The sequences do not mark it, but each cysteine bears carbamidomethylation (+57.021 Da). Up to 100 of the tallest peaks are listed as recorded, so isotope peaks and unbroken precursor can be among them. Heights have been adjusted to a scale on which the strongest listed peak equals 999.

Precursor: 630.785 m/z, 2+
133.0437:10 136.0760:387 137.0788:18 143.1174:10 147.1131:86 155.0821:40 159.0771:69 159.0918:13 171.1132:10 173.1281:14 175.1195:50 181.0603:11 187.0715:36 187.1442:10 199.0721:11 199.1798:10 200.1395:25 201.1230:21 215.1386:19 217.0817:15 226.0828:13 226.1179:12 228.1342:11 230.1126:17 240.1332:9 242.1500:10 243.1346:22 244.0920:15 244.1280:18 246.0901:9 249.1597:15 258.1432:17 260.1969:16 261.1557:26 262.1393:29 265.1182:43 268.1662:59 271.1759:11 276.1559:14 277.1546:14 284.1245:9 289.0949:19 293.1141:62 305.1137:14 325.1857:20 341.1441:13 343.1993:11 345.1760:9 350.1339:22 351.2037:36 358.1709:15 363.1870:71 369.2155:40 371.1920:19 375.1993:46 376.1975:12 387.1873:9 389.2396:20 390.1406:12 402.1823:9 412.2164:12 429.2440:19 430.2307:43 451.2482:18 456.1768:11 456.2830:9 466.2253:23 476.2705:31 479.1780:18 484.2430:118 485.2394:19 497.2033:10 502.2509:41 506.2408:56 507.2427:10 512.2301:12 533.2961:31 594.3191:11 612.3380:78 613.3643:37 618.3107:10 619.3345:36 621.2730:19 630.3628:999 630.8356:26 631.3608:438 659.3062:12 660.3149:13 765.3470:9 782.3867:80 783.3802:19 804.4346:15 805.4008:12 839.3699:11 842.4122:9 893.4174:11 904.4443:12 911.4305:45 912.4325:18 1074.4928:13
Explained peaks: 136.0760 (imm(Y)), 137.0788 (imm(Y) M+1), 147.1131 (y1), 159.0771 (a2), 187.0715 (b2), 244.1280 (y2-NH3), 261.1557 (y2), 350.1339 (b3), 358.1709 (y3-NH3), 375.1993 (y3), 456.1768 (internal-YEY), 479.1780 (b4), 506.2408 (y4), 507.2427 (y4 M+1), 782.3867 (y6), 893.4174 (y7-H2O), 911.4305 (y7), 912.4325 (y7 M+1), 1074.4928 (y8)
Candidates, best first:
#1 DAYEYLMNNK | confident
PTMs: none
Calculated monoisotopic mass: 1259.5492 Da
Share of listed intensity explained: 24%
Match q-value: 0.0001
Residues the ladder does not order: D1-A2, Y5-L6

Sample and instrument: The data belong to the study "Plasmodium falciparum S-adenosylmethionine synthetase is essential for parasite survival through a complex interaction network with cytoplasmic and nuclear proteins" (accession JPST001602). Sample details: organism: Plasmodium falciparum; strain: NF54; extract: streptavidin pull-down of biotinylated proteins; method: nanoLC-MS/MS Orbitrap Exploris 480 DDA positive mode. Enzyme used for proteolysis: trypsin. The experiment used HCD for fragmentation.